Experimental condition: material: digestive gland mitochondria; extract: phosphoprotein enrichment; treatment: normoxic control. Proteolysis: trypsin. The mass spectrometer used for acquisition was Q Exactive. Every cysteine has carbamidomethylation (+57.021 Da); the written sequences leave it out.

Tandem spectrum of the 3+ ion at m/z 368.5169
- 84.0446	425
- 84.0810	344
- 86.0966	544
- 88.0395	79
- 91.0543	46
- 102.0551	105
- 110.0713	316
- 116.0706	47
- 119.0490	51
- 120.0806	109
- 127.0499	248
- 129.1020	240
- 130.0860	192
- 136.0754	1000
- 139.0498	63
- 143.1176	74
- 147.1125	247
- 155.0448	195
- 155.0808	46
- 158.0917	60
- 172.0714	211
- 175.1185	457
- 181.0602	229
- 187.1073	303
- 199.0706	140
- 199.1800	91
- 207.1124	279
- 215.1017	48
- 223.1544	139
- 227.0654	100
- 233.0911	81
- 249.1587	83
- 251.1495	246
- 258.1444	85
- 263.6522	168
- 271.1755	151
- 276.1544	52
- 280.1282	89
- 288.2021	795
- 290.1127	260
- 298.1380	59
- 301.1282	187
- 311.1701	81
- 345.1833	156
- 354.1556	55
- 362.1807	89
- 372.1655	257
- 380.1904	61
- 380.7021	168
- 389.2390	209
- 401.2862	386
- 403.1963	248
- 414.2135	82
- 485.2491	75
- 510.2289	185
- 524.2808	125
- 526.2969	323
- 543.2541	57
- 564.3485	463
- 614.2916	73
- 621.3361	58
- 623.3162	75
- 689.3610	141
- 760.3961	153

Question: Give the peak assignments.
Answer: 84.0446 imm(E-18); 84.0810 imm(K-17); 86.0966 imm(L/I); 88.0395 imm(D); 102.0551 a(1); 110.0713 imm(H); 129.1020 y(1)-18; 130.0860 y(1)-17; 136.0754 imm(Y); 147.1125 y(1); 227.0654 b(2)-18; 258.1444 y(2)-18; 263.6522 y(4)^2; 276.1544 y(2); 345.1833 y(5)^2; 362.1807 internal HLE-18; 372.1655 internal AYH; 380.1904 internal HLE; 380.7021 y(6)^2; 389.2390 y(3); 414.2135 internal YHL; 485.2491 internal AYHL; 526.2969 y(4); 543.2541 internal YHLE; 689.3610 y(5); 760.3961 y(6)

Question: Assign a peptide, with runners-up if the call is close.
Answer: EDVAYHLEK
Probability correct: 0.99
Other candidates: none close